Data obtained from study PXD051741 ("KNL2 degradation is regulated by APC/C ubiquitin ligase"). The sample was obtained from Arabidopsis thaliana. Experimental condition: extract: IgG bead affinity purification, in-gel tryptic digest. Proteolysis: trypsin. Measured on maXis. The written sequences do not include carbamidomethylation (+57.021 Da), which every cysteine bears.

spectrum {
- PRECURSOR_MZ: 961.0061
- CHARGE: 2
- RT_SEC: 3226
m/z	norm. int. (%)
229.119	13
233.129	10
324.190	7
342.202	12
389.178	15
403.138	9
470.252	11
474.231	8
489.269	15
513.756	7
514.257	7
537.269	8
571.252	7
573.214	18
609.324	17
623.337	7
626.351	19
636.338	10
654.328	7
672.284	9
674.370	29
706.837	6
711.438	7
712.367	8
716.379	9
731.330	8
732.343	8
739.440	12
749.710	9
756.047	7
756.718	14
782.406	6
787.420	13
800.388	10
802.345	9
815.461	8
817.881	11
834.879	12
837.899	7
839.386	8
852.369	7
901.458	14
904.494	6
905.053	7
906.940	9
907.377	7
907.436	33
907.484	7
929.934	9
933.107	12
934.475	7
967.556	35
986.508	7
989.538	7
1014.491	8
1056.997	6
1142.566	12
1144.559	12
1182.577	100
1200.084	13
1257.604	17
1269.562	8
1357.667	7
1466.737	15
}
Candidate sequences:
  VELINGLPADM(ox)TITVYR | 0.90
Molecular formula: C85H141N21O27S
Matched intensity: 27%
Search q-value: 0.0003
Precursor neutral mass: 1919.998 Da
Order not shown by the fragments: V1-E2, N5-G6, P8-A9, D10-R17
Labelled peaks:
229.119 b2
324.190 b3-H2O
342.202 b3
609.324 b6-NH3
626.351 b6
711.438 a7
739.440 b7
1014.491 y8
1182.577 y10
1466.737 y13